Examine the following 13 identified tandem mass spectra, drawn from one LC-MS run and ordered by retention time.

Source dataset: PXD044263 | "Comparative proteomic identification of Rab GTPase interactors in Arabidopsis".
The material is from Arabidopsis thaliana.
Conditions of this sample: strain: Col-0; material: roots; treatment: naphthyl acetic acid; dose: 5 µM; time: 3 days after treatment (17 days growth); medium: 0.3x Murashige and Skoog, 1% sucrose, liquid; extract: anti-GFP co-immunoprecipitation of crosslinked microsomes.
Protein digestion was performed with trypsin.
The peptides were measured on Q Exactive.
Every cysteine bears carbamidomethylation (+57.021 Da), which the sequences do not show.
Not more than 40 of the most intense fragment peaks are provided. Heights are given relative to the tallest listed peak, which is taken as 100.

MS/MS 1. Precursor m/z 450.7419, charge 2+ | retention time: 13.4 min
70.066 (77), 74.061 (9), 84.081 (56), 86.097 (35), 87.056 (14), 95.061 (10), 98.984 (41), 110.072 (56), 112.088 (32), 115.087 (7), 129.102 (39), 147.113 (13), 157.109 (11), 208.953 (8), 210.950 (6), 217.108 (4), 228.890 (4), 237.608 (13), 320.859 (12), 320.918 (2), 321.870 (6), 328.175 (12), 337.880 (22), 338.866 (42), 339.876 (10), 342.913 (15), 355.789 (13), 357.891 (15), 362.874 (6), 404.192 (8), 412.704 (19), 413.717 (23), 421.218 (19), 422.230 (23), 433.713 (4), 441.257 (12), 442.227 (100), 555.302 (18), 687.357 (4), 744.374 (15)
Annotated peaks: 442.227 precursor-NH3²⁺ | 86.097 immonium L/I | 112.088 immonium R-NH3 | 555.302 b_5 | 744.374 y_7 | 87.056 immonium N | 441.257 b_4 | 328.175 b_3 | 687.357 y_6
Best match: RGNLNNRG (almost certain, 99%)

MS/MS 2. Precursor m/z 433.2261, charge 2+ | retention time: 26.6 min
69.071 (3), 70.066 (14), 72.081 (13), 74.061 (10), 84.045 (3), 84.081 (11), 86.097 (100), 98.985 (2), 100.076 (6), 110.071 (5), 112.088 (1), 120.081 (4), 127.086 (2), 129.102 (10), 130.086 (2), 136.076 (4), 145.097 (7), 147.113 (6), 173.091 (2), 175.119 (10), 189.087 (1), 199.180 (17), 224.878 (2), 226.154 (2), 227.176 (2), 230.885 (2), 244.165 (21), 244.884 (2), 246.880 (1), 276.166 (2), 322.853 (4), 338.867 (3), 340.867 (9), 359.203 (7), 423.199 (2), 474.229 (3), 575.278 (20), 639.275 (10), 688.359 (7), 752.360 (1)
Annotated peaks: 86.097 immonium L/I | 575.278 y_5-CH4SO | 199.180 a_2 | 74.061 immonium T | 175.119 y_1 | 639.275 y_5 | 688.359 y_6-CH4SO | 359.203 y_3-CH4SO | 474.229 y_4-CH4SO | 227.176 b_2 | 423.199 y_3 | 276.166 y_2 | 752.360 y_6 | 112.088 immonium R-NH3
Best match: ILTDM[+15.9949]TR (almost certain, 99%)

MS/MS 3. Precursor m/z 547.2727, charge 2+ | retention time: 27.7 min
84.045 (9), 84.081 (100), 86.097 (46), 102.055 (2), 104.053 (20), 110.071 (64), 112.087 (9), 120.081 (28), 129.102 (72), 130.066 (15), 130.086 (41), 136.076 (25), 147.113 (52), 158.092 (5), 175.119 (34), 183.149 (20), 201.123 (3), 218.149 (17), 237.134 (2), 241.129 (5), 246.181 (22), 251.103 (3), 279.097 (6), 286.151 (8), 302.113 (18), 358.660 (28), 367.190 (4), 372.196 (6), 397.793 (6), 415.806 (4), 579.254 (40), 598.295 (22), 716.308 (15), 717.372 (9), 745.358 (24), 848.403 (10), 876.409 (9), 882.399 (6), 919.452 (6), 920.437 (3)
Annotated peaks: 84.081 immonium K-NH3 | 129.102 y_1-H2O | 147.113 y_1 | 130.086 y_1-NH3 | 120.081 immonium F | 745.358 b_6 | 598.295 b_5 | 104.053 immonium M | 218.149 y_2 | 848.403 a_7 | 112.087 immonium R-NH3 | 876.409 b_7 | 84.045 immonium E-H2O | 372.196 b_3 | 241.129 b_2-NH3 | 201.123 y_2-NH3 | 102.055 immonium E
Best match: TRNPEFMAK (highly likely, 90%)

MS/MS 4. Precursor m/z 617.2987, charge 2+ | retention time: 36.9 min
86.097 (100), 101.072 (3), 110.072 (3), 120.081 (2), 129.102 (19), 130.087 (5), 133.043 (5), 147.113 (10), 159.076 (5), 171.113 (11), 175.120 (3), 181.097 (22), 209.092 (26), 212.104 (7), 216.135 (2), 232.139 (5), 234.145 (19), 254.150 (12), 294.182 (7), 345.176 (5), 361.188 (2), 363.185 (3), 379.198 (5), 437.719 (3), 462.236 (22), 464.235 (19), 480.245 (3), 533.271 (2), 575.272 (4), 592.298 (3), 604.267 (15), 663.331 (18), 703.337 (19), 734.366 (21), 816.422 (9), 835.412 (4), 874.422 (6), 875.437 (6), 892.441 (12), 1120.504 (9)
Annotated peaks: 86.097 immonium L/I | 703.337 y_6 | 604.267 y_5 | 171.113 b_2 | 816.422 y_7 | 1120.504 y_10 | 133.043 immonium C(cam) | 232.139 y_2 | 175.120 y_1 | 361.188 y_3
Best match: IGSCLVNEEGR (almost certain, 99%)
Likely interfering peptide: QPIGTAAQTESK/2 at m/z 615.82, with 147.113 y_1 | 234.145 y_2 | 363.185 y_3 | 464.235 y_4 | 592.298 y_5 | 663.331 y_6 | 734.366 y_7 | 835.412 y_8 | 892.441 y_9

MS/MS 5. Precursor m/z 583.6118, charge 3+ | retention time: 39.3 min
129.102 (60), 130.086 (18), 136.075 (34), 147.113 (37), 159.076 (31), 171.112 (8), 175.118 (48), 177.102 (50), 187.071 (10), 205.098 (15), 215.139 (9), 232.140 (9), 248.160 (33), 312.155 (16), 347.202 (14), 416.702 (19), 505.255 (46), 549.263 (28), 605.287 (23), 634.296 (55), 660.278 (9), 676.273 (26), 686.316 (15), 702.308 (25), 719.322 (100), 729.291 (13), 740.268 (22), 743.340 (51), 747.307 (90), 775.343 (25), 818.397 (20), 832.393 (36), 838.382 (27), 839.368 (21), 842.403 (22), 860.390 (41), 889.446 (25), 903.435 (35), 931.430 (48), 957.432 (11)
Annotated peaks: 747.307 b_6 | 129.102 y_1-H2O | 931.430 b_8 | 860.390 b_7 | 147.113 y_1 | 832.393 a_7 | 903.435 a_8 | 248.160 y_2 | 702.308 y_6-NH3 | 605.287 y_5 | 818.397 y_7 | 130.086 y_1-NH3 | 729.291 b_6-H2O | 660.278 b_5
Best match: CDLRDSIAVNNQDTK (almost certain, 99%)
Likely interfering peptide: DATNDFEDVGHSDTAR/3 at m/z 583.92, with 175.118 y_1 | 187.071 b_2 | 347.202 y_3 | 549.263 y_5 | 686.316 y_6 | 743.340 y_7 | 842.403 y_8 | 957.432 y_9

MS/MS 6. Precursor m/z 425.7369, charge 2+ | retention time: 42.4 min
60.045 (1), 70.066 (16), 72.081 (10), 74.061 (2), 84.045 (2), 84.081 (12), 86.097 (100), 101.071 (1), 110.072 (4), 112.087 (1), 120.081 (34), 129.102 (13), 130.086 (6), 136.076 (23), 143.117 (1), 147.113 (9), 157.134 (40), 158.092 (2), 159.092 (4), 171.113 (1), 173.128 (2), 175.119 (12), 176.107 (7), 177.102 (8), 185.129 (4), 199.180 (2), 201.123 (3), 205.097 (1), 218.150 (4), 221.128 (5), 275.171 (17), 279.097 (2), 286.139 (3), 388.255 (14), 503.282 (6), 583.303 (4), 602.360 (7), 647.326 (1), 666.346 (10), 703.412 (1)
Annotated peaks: 86.097 immonium L/I | 157.134 a_2 | 136.076 immonium Y | 275.171 y_3 | 388.255 y_4 | 129.102 y_1-H2O | 84.081 immonium K-NH3 | 666.346 y_6 | 147.113 y_1 | 503.282 y_5 | 130.086 y_1-NH3 | 185.129 b_2 | 218.150 y_2 | 201.123 y_2-NH3 | 286.139 int. DIG | 279.097 int. YD | 171.113 int. IG | 143.117 int. IG-CO
Best match: ALYDIGAK (almost certain, 99%)
From protein: Aluminum-activated malate transporter 4 (ALMT4, Q9C6L8); Taxon: Arabidopsis thaliana

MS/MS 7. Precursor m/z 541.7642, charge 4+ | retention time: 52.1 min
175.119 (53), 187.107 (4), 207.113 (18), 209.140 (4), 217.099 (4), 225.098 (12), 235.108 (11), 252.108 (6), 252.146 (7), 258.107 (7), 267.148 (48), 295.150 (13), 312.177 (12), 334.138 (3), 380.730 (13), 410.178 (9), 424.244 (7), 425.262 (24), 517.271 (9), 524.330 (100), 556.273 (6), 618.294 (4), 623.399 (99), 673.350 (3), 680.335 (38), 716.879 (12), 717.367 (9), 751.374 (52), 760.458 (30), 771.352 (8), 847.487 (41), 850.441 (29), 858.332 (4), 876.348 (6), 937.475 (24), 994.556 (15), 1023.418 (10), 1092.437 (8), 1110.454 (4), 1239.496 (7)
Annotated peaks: 524.330 y_4 | 623.399 y_5 | 175.119 y_1 | 267.148 a_2 | 847.487 y_7 | 760.458 y_6 | 425.262 y_3 | 207.113 int. FS-CO | 994.556 y_8 | 380.730 y_6²⁺ | 295.150 b_2 | 225.098 int. HS | 716.879 y_12²⁺ | 312.177 y_2 | 235.108 int. FS | 410.178 b_7²⁺ | 424.244 y_7²⁺ | 252.108 int. NH | 618.294 b_16³⁺ | 217.099 int. FS-H2O | 673.350 y_11²⁺ | 334.138 int. FGE
Best match: FFGENHSSTYFSHVVIHR (almost certain, 99%)

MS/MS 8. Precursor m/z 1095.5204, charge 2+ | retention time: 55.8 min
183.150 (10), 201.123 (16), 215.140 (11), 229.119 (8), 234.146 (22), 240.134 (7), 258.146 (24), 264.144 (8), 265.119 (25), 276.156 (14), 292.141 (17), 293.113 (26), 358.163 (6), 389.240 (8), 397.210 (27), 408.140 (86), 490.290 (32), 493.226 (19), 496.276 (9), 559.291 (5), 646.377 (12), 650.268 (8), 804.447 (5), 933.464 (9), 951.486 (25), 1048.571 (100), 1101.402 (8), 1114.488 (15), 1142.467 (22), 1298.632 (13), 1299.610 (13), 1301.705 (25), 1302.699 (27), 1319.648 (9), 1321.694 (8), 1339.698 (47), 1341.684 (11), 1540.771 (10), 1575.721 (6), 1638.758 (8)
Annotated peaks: 1048.571 y_10 | 408.140 b_3 | 1339.698 y_13 | 490.290 y_4 | 293.113 b_2 | 265.119 a_2 | 258.146 y_2-H2O | 1142.467 b_10 | 292.141 int. PGH | 201.123 int. VT | 1114.488 a_10 | 276.156 y_2 | 646.377 y_6 | 215.140 int. TL | 1540.771 y_15 | 1321.694 y_13-H2O | 650.268 b_5 | 229.119 int. DL | 389.240 y_3 | 358.163 int. EDL | 559.291 int. PFSAGV | 804.447 y_8
Best match: YEDLESNPGHPFSAGVTLEK (almost certain, 99%)

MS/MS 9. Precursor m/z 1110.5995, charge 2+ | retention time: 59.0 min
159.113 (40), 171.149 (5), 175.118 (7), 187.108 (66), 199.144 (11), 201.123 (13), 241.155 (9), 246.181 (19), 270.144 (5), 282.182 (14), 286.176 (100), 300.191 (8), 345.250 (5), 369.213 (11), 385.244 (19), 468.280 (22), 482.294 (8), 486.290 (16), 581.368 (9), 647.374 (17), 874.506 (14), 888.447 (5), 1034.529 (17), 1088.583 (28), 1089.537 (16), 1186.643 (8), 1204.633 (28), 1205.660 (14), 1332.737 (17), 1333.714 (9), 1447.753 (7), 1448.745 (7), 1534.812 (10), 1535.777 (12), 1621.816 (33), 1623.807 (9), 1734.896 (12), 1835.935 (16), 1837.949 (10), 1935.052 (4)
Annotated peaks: 286.176 b_3 | 187.108 b_2 | 159.113 a_2 | 1621.816 y_16 | 1204.633 y_12 | 468.280 b_5-H2O | 385.244 b_4 | 246.181 y_2 | 647.374 y_6 | 1034.529 y_10 | 1332.737 y_13 | 1835.935 y_18 | 486.290 b_5 | 874.506 y_9 | 282.182 int. VVT-H2O | 201.123 int. VT | 1734.896 y_17 | 199.144 int. VV | 1534.812 y_15 | 581.368 b_6-H2O | 1186.643 y_12-H2O | 300.191 int. VVT | 1448.745 y_14 isotope | 1447.753 y_14 | 345.250 y_3 | 171.149 int. VV-CO | 1935.052 y_19
Best match: SVVVTLSSDKGLCGGINSTVVK (almost certain, 99%)

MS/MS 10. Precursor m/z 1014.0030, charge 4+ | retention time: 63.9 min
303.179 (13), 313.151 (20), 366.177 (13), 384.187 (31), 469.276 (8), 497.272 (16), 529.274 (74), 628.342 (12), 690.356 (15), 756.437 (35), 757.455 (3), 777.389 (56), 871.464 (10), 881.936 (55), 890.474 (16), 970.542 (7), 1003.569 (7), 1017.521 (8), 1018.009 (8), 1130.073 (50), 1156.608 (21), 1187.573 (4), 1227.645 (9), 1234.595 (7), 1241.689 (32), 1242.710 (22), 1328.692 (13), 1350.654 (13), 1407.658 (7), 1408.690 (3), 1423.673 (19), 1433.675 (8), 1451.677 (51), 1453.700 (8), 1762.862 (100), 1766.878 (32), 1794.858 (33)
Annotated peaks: 1762.862 y_16 | 529.274 y_4 | 881.936 y_16²⁺ | 1451.677 b_13 | 1130.073 y_21²⁺ | 756.437 y_6 | 1794.858 b_16 | 1766.878 a_16 | 384.187 int. PQSA | 1156.608 y_10 | 313.151 int. PQS | 497.272 int. PQSAL | 1328.692 y_12 | 1350.654 b_12 | 303.179 y_2 | 628.342 y_5 | 871.464 y_7 | 1227.645 y_11 | 1017.521 y_19²⁺ | 1433.675 b_13-H2O | 970.542 y_8 | 1187.573 b_11
Best match: AQQTAAERETTYTPFVPQSALPSSYTAGEVDKVPEQR (highly likely, 90%)

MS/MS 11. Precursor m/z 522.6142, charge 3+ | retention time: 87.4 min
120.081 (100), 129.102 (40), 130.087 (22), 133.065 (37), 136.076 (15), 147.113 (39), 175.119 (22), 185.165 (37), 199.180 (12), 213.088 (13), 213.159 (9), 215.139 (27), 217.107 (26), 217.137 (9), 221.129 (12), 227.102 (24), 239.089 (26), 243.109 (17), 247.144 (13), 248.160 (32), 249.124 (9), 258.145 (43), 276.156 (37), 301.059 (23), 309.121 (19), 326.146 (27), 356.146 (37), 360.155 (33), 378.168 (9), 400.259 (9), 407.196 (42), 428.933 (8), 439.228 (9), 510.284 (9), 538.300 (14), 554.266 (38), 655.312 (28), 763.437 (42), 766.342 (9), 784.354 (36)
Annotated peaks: 120.081 immonium F | 258.145 y_2-H2O | 407.196 y_3 | 129.102 y_1-H2O | 147.113 y_1 | 554.266 y_4 | 185.165 a_2 | 276.156 y_2 | 784.354 y_6 | 360.155 int. ETF-H2O | 655.312 y_5 | 215.139 int. TL | 130.087 y_1-NH3 | 243.109 int. NGA | 538.300 b_6-H2O | 221.129 int. TF-CO | 213.159 b_2 | 249.124 int. TF | 766.342 y_6-H2O | 378.168 int. ETF
Best match: IVNGATLIETFMEK (almost certain, 99%)

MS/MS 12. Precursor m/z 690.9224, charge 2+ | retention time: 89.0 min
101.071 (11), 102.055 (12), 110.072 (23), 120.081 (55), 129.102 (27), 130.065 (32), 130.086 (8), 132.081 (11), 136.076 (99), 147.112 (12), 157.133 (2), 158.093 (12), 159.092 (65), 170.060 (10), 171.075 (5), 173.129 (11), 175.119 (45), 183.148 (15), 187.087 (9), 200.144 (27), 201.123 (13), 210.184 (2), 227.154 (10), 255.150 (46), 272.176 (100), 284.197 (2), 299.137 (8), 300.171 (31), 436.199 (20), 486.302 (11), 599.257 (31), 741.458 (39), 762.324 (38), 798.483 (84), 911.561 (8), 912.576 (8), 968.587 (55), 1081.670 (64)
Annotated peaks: 272.176 a_2 | 798.483 y_8 | 159.092 immonium W | 1081.670 y_11 | 968.587 y_10 | 175.119 y_1 | 741.458 y_7 | 300.171 b_2 | 201.123 int. SL | 158.093 y_1-NH3 | 173.129 int. SL-CO | 911.561 y_9 | 284.197 int. LLG
Best match: WLLGLGPSLGIVR (highly likely, 90%) / WILGLGPSLGLVR (less likely, 5%)
The I/L forms fit the peaks equally well.

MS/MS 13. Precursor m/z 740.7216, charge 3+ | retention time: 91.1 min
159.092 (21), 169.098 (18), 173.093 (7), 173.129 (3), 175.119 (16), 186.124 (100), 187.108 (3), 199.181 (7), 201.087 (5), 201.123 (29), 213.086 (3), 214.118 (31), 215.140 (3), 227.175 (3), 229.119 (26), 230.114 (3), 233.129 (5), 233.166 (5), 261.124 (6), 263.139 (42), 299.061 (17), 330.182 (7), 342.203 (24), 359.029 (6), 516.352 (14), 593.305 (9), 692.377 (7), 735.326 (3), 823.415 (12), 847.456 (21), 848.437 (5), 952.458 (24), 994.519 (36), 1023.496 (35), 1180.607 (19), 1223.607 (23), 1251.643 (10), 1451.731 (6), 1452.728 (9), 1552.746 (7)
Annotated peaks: 186.124 a_2 | 994.519 y_8 | 214.118 b_2 | 201.123 int. ID-CO | 229.119 int. ID | 342.203 int. IDL | 847.456 y_7 | 159.092 immonium W | 1180.607 y_9 | 516.352 y_4 | 1251.643 y_10 | 1452.728 y_12 isotope | 1552.746 y_13 | 173.093 int. TA | 199.181 int. LL-CO | 1451.731 y_12 | 201.087 int. AE | 215.140 int. LT | 227.175 int. LL
Best match: NVIDLLTAEAWFSEDKQLK (highly likely, 90%)